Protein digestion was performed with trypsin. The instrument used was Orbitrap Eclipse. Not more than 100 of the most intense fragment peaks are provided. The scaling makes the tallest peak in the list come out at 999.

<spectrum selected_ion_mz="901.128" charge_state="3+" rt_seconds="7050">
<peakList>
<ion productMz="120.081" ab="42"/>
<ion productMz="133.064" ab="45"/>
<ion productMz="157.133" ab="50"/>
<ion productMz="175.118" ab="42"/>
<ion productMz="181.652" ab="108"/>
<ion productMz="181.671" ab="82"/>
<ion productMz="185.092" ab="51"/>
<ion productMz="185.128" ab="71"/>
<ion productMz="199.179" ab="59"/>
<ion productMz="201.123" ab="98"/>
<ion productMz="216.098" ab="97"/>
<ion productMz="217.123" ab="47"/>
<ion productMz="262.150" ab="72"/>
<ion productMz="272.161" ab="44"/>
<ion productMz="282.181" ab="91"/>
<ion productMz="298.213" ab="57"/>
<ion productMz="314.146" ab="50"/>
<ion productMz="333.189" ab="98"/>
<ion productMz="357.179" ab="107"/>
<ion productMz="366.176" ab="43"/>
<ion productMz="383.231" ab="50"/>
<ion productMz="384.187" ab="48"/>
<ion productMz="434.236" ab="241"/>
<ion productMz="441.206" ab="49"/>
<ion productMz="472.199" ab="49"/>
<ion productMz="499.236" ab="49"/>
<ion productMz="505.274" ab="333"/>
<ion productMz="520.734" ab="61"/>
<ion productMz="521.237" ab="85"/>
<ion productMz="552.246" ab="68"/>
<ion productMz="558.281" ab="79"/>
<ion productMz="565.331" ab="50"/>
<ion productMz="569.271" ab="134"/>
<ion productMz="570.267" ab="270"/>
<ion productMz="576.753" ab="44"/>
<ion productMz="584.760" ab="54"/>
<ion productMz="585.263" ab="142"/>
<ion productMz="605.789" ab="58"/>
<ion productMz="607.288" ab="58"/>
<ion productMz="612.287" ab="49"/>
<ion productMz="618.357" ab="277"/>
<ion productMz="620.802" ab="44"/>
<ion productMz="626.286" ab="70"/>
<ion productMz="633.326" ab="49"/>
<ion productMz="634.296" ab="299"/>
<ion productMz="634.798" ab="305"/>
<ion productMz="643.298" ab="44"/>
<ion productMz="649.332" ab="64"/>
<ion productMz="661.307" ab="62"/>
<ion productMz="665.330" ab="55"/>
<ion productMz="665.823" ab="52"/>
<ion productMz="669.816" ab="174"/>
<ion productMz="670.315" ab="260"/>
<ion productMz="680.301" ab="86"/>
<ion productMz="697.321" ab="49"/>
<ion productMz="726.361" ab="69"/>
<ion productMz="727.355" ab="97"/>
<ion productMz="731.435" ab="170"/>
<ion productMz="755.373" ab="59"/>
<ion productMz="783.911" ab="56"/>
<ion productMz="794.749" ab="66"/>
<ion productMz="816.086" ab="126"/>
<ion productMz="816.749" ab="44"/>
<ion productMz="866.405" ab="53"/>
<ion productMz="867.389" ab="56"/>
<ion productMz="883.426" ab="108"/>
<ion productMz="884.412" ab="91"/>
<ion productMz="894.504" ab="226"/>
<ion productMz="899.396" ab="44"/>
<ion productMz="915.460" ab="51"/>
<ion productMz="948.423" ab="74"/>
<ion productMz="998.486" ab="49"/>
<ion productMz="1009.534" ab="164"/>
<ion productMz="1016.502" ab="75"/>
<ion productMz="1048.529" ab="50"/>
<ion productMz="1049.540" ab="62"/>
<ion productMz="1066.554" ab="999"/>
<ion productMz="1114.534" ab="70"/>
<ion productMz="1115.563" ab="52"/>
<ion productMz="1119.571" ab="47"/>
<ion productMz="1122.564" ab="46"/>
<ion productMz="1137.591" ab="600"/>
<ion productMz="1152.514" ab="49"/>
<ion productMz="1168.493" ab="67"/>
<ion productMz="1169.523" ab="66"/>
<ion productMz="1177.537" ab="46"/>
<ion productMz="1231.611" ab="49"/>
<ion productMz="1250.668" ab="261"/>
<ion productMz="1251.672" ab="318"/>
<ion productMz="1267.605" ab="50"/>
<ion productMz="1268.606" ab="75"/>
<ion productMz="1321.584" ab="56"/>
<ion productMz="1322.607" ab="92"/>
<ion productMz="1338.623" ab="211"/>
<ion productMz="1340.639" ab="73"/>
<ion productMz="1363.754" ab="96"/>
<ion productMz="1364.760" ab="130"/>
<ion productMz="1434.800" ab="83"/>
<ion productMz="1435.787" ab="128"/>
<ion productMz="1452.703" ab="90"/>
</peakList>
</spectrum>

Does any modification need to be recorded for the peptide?
No reportable modification.

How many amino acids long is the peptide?
Its length is 27 residues.

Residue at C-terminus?
Arginine, R.

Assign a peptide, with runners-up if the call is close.
1. GAPSANAQWGNNVAILAGDYLLATASR 99%

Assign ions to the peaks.
internal AI-CO = 157.13 | y(1) = 175.12 | internal PS = 185.09 | internal AI = 185.13 | y(2) = 262.15 | internal AIL = 298.21 | internal NAQ = 314.15 | y(3) = 333.19 | internal LAGD = 357.18 | b(5)-H2O = 366.18 | b(5) = 384.19 | y(4) = 434.24 | internal PSANA = 441.21 | y(5) = 505.27 | b(7)-NH3 = 552.25 | b(7) = 569.27 | y(6) = 618.36 | b(8)-NH3 = 680.30 | b(8) = 697.32 | y(7) = 731.44 | y(8) = 894.50 | y(9) = 1009.53 | y(10)-H2O = 1048.53 | y(10)-NH3 = 1049.54 | y(10) = 1066.55 | y(11)-H2O = 1119.57 | y(11) = 1137.59 | y(12) = 1250.67 | y(12) M+1 = 1251.67 | b(14)-NH3 = 1321.58 | b(14) = 1338.62 | y(13) = 1363.75 | y(13) M+1 = 1364.76 | y(14) = 1434.80